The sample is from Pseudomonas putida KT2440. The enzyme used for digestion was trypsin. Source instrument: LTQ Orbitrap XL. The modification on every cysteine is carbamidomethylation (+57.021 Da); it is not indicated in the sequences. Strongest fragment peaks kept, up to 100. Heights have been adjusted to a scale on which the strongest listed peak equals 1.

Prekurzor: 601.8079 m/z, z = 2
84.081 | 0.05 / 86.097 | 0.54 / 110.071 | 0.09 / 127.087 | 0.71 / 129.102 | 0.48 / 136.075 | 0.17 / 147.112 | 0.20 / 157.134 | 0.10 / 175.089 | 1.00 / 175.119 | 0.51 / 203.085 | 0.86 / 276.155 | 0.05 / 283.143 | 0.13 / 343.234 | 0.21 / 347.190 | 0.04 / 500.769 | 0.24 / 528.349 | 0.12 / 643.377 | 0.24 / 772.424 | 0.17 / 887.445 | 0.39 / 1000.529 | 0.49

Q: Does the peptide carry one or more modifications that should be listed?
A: Yes. Modification list: deamidation on N6.

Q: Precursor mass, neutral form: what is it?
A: Using (m/z − 1.00728) × 2, the mass is 1201.601 Da.

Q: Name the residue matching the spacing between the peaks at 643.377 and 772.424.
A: Taking the difference yields 129.047, in agreement with glutamate (E), residue mass 129.043.

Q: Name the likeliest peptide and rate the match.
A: AMLDEN(+0.98)GKPVK
Chance of being right: 0.99
Could also be: nothing close

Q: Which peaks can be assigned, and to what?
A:
147.112	y1
343.234	y3
528.349	y5
643.377	y6
772.424	y7
887.445	y8
1000.529	y9
500.769	y9^2
203.085	b2
129.102	y1-H2O
175.089	a2
84.081	immonium K-NH3
86.097	immonium L/I

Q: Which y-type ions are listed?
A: y1, y3, y5, y6, y7, y8 and y9.

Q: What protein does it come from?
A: Translation initiation factor IF-2 (infB, Q88DV7), residues 565 to 575.